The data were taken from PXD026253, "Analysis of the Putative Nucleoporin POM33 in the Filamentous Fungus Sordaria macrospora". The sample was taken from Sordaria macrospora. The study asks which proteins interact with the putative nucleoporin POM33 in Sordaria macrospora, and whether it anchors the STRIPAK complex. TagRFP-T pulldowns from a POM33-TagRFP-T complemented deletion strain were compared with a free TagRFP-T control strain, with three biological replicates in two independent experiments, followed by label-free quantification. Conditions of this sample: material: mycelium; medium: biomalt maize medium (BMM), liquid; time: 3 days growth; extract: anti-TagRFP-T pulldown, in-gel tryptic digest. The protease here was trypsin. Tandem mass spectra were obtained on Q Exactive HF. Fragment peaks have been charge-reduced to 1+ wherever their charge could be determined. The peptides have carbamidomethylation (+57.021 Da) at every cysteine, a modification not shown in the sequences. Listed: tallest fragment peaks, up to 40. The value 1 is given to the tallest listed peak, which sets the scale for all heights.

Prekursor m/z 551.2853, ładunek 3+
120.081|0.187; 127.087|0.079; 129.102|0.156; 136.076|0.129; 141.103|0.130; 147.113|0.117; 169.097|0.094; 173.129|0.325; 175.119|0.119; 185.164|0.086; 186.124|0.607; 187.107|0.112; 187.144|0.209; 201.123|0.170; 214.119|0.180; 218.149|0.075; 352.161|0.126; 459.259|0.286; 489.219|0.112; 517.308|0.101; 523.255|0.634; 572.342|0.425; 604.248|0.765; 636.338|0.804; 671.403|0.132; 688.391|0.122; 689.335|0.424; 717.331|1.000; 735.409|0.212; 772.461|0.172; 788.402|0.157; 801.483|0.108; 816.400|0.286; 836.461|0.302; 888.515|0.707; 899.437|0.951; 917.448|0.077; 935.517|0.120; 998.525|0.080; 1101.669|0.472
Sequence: DVHHDLVTVLGM[Oxidation]TAK
Chance of being right: 0.99
Not ruled out: none in contention
PTMs: oxidation on M12
Chemical formula: C71H118N20O23S
Error: -3.5 ppm
Backbone bonds with an ion: 10 of 14
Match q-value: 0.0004
Measured neutral mass: 1650.834 Da
Assignments:
120.081|0.187 none; 127.087|0.079 none; 129.102|0.156 y1-H2O; 136.076|0.129 none; 141.103|0.130 none; 147.113|0.117 y1; 169.097|0.094 none; 173.129|0.325 none; 175.119|0.119 none; 185.164|0.086 none; 186.124|0.607 none; 187.107|0.112 a2; 187.144|0.209 none; 201.123|0.170 y2-NH3; 214.119|0.180 none; 218.149|0.075 y2; 352.161|0.126 b3; 459.259|0.286 y9-H2O++; 489.219|0.112 b4; 517.308|0.101 none; 523.255|0.634 y5; 572.342|0.425 y6-CH4SO; 604.248|0.765 b5; 636.338|0.804 y6; 671.403|0.132 none; 688.391|0.122 none; 689.335|0.424 a6; 717.331|1.000 b6; 735.409|0.212 y7; 772.461|0.172 y8-CH4SO; 788.402|0.157 a7; 801.483|0.108 none; 816.400|0.286 b7; 836.461|0.302 y8; 888.515|0.707 none; 899.437|0.951 b8-H2O; 917.448|0.077 b8; 935.517|0.120 y9; 998.525|0.080 none; 1101.669|0.472 none